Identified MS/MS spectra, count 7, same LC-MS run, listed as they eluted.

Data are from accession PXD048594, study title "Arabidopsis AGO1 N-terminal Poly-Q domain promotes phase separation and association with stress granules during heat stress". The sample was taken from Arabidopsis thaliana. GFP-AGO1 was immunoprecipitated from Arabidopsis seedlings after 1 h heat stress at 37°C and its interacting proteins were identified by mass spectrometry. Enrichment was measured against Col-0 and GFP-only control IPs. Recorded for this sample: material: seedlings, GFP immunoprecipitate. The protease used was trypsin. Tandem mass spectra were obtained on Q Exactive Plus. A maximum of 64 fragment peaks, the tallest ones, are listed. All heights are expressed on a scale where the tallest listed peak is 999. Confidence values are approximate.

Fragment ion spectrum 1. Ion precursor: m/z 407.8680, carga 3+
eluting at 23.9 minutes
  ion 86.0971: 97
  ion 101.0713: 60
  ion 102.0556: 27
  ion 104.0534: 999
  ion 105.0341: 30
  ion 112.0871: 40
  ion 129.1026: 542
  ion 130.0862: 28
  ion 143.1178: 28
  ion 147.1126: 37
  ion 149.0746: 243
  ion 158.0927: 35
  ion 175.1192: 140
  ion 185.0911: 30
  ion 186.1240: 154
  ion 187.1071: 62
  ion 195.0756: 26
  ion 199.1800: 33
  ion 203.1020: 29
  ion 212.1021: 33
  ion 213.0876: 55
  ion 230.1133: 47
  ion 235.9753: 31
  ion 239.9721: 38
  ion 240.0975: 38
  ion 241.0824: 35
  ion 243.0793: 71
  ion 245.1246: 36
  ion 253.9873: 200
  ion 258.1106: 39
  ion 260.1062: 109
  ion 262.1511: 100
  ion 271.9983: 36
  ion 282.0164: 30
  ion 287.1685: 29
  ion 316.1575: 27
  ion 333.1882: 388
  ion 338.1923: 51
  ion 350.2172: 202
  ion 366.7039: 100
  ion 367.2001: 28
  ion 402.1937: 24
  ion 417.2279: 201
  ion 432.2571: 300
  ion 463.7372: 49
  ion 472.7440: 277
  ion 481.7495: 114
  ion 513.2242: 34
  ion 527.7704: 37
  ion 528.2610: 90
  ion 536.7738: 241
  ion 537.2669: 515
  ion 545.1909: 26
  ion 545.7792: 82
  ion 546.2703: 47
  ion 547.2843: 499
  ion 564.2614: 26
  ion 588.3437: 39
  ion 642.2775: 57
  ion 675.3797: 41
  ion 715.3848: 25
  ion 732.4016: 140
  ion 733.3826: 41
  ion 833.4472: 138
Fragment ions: y1 +R 175.1192, y2 +S 262.1511, y3 +A 333.1882, y4 +V 432.2571, y5 +D 547.2843, y6 +K 675.3797, y6++ 338.1923, y7 +G 732.4016, y7++ 366.7039, y8 +T 833.4472, y8++ 417.2279, y9++ +E 481.7495, y10++ +Q 545.7792, b2 +MQ 260.1062, y1-NH3 158.0927, y2-NH3 245.1246, y9-H2O++ 472.7440, y10-H2O++ 536.7738, y10-NH3++ 537.2669, b2-NH3 243.0793, parent-NH3+++ 402.1937, internal GK 186.1240, internal QE-CO 230.1133, internal QE-H2O 240.0975, internal QE 258.1106, imm. Q 101.0713, imm. E 102.0556, imm. M 104.0534, imm. R-NH3 112.0871
Best hit: MQETGKDVASR, probability 0.99

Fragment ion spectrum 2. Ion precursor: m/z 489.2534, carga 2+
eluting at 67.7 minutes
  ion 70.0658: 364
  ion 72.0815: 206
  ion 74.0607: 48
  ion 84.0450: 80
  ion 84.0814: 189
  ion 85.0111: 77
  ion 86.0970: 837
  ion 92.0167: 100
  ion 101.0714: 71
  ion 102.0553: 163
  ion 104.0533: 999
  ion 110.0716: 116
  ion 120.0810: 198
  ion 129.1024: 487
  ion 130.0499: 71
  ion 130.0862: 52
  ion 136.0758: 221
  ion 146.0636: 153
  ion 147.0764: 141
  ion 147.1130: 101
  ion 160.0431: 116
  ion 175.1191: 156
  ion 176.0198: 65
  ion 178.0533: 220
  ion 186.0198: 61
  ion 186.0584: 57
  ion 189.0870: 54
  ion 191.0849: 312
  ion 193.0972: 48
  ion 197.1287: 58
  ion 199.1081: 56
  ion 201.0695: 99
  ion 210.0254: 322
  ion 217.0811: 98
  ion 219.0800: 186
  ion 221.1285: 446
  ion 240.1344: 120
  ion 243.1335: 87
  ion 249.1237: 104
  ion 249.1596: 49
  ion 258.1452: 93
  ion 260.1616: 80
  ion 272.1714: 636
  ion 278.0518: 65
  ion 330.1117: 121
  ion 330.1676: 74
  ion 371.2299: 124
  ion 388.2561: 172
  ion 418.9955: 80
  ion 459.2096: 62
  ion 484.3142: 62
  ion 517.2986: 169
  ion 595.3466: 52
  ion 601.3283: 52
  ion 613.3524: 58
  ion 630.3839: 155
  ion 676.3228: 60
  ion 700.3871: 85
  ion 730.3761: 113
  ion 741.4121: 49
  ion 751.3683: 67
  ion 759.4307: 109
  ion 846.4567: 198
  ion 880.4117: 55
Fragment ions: y1 +Q 147.0764, y2 +L 260.1616, y3 +K 388.2561, y4 +E 517.2986, y5 +L 630.3839, y6 +E 759.4307, y7 +S 846.4567, b2 +MS 219.0800, y1-NH3 130.0499, y2-NH3 243.1335, y3-NH3 371.2299, y5-NH3 613.3524, y6-H2O 741.4121, b2-H2O 201.0695, b3-H2O 330.1117, a2 191.0849, internal SEL 330.1676, internal SELE 459.2096, internal LEKL 484.3142, imm. E-H2O 84.0450, imm. K-NH3 84.0814, imm. L/I 86.0970, imm. Q 101.0714, imm. E 102.0553, imm. M 104.0533
Best hit: MSELEKLQ, probability 0.99

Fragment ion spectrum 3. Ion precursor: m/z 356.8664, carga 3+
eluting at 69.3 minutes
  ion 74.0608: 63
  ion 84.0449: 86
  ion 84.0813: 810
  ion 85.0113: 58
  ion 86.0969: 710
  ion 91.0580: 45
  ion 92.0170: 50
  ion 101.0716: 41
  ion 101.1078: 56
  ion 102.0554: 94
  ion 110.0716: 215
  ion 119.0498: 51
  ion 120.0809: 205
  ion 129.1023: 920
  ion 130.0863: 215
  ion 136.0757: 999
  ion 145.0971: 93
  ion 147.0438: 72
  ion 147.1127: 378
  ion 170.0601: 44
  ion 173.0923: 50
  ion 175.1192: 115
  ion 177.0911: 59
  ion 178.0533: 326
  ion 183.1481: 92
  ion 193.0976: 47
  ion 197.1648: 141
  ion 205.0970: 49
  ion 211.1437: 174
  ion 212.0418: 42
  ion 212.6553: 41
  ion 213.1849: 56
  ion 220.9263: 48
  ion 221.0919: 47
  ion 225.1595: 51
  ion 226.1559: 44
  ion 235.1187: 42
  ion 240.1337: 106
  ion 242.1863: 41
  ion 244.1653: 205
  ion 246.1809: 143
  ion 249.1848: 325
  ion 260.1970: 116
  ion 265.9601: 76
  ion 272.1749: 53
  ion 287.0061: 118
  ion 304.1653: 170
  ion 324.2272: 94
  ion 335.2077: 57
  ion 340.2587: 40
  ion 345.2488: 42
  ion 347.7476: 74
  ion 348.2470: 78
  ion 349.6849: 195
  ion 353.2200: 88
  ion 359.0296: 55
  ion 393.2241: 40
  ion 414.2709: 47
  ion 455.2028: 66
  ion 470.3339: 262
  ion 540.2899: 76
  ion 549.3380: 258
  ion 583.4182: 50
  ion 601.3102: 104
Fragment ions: y1 +K 147.1127, y1++ 74.0608, y2 +P 244.1653, y5 +GYH 601.3102, y6++ +P 349.6849, y1-H2O 129.1023, y1-NH3 130.0863, y2-H2O 226.1559, b2-H2O 240.1337, b3-H2O 353.2200, a1 102.0554, internal PGYH 455.2028, imm. E-H2O 84.0449, imm. K-NH3 84.0813, imm. L/I 86.0969, imm. K 101.1078, imm. H 110.0716, imm. Y 136.0757
Best hit: EKLPGYHPK, probability 0.99

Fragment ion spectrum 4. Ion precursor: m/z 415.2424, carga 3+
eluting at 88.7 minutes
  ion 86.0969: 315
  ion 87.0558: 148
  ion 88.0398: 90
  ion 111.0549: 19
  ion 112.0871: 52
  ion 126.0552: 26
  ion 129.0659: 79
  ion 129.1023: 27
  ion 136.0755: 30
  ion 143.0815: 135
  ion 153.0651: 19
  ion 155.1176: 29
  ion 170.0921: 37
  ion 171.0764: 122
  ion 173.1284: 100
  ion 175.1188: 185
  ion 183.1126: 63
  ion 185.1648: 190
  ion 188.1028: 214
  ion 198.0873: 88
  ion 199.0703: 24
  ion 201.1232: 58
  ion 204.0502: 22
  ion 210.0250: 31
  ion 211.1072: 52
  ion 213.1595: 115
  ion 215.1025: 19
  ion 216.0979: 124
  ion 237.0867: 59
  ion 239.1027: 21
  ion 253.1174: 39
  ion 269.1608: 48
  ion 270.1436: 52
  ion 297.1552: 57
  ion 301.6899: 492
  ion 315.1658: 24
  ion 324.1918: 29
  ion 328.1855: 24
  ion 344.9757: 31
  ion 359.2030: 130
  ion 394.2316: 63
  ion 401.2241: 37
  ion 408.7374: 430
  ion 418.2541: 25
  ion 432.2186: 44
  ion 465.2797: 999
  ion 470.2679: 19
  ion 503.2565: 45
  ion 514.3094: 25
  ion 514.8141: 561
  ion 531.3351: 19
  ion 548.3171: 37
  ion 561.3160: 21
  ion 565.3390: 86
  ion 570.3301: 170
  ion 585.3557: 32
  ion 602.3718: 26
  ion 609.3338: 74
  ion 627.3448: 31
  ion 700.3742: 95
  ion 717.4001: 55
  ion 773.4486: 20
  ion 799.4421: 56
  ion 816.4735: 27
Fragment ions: y1 +R 175.1188, y3 +SR 418.2541, y4 +L 531.3351, y5 +A 602.3718, y5++ 301.6899, y6 +D 717.4001, y6++ 359.2030, y7 +V 816.4735, y7++ 408.7374, y8++ +L 465.2797, y9++ +V 514.8141, y10++ +T 565.3390, b2 +NT 216.0979, b3 +V 315.1658, y3-NH3 401.2241, y4-NH3 514.3094, y6-NH3 700.3742, y7-NH3 799.4421, b2-H2O 198.0873, b2-NH3 199.0703, b3-H2O 297.1552, a1 87.0558, a2 188.1028, internal TV-CO 173.1284, internal TV-H2O 183.1126, internal VL-CO 185.1648, internal TV 201.1232, internal VL 213.1595, internal VD 215.1025, internal LVD 328.1855, imm. L/I 86.0969, imm. D 88.0398, imm. R-NH3 112.0871
Best hit: NTVLVDALSRR, probability 0.99

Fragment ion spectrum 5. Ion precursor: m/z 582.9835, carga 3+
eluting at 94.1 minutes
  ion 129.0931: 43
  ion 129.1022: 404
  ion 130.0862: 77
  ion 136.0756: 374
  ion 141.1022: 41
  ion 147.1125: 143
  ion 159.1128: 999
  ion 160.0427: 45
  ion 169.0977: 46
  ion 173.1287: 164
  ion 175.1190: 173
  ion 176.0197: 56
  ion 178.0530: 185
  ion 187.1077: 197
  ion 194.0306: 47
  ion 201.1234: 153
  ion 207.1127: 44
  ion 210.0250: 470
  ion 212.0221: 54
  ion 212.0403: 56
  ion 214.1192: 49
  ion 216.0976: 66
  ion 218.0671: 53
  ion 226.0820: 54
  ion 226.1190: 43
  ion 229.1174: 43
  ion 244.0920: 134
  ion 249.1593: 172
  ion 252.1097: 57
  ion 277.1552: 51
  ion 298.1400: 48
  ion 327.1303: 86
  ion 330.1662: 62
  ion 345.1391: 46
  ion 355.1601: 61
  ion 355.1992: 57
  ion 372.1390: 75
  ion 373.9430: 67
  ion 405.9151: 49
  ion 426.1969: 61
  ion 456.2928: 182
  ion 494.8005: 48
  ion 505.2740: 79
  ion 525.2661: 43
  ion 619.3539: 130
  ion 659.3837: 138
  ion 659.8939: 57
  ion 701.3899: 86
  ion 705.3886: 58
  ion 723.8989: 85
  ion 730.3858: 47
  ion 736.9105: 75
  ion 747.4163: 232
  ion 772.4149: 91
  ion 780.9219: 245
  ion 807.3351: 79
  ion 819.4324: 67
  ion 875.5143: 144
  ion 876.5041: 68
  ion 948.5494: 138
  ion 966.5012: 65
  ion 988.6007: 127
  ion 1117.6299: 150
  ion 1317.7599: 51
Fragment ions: y1 +R 175.1190, y4 +PAL 456.2928, y5 +Y 619.3539, y6 +Q 747.4163, y7 +K 875.5143, y8 +L 988.6007, y8++ 494.8005, y9 +E 1117.6299, y11 +TV 1317.7599, y11++ 659.3837, y12++ +E 723.8989, y13++ +N 780.9219, b2 +SV 187.1077, b13++ 730.3858, y13-NH3++ 772.4149, b2-H2O 169.0977, a2 159.1128, internal TV-CO 173.1287, internal TV 201.1234, internal VN 214.1192, internal NE-CO 216.0976, internal NE-H2O 226.0820, internal VE 229.1174, internal NE 244.0920, internal NET-H2O 327.1303, internal ETV 330.1662, internal NET 345.1391, imm. Y 136.0756
Best hit: SVNETVELKQYPALR, probability 0.99

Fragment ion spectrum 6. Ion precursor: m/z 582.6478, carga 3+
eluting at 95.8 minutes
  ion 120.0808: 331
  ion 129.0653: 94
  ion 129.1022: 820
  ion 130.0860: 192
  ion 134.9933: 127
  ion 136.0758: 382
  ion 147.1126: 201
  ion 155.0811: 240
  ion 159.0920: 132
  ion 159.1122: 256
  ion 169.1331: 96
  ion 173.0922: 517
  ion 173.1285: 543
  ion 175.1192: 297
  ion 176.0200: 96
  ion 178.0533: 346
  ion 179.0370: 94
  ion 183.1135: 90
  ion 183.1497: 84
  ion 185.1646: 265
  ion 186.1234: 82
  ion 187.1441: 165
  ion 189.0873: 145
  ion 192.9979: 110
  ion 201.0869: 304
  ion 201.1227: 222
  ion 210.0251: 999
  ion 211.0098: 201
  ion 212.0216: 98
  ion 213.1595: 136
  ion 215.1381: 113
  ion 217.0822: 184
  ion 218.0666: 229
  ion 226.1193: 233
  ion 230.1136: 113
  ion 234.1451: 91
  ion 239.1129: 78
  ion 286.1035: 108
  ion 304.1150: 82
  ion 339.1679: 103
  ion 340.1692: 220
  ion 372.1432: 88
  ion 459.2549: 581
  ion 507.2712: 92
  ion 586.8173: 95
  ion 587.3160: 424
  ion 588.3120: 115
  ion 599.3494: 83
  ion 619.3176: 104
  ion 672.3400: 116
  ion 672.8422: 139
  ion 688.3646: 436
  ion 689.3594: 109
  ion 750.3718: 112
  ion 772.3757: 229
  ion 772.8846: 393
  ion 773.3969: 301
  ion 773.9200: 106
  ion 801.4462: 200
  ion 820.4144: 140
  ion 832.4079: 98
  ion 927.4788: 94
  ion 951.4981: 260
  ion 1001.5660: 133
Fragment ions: y1 +K 147.1126, y2 +S 234.1451, y4 +PQ 459.2549, y6 +GA 587.3160, y7 +T 688.3646, y8 +L 801.4462, y10 +SI 1001.5660, b2 +AE 201.0869, b8 832.4079, y1-H2O 129.1022, y1-NH3 130.0860, b9-H2O 927.4788, a2 173.0922, internal GAP 226.1193, internal TGA 230.1136, internal SES-H2O 286.1035, internal SES 304.1150
Best hit: AESESLKSILTGAPQSK, probability 0.99

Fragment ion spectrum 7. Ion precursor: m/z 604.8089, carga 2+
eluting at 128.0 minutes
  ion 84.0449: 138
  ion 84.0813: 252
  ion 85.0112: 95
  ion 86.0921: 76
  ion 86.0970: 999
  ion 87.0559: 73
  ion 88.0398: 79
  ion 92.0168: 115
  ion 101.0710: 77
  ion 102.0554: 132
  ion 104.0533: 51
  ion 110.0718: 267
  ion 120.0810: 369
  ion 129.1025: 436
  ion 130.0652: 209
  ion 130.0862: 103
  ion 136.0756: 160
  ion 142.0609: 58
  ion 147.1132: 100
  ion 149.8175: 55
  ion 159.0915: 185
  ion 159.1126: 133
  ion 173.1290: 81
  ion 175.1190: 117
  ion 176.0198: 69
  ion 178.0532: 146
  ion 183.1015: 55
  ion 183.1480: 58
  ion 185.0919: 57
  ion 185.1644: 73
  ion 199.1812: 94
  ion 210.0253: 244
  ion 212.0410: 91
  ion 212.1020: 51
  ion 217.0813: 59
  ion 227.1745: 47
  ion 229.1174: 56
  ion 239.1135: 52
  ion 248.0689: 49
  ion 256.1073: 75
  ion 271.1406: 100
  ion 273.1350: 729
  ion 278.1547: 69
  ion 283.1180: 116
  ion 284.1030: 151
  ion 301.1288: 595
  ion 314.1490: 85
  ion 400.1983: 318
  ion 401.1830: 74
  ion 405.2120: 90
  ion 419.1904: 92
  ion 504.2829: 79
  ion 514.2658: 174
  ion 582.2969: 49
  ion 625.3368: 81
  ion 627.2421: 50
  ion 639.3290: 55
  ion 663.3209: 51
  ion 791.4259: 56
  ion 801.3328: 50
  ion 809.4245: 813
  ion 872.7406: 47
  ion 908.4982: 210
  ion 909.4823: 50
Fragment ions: y1 +K 147.1132, y2 +M 278.1547, y5 +FSI 625.3368, y7 +PS 809.4245, y7++ 405.2120, y8 +V 908.4982, b2 +NW 301.1288, b3 +V 400.1983, y1-H2O 129.1025, y1-NH3 130.0862, y7-H2O 791.4259, b2-H2O 283.1180, b2-NH3 284.1030, a1 87.0559, a2 273.1350, internal PS 185.0919, internal PSFS 419.1904, internal PSFSIM 663.3209, imm. K-NH3 84.0813, imm. L/I 86.0970, imm. M 104.0533, imm. F 120.0810, imm. W 159.0915
Best hit: NWVPSFSIMK, probability 0.98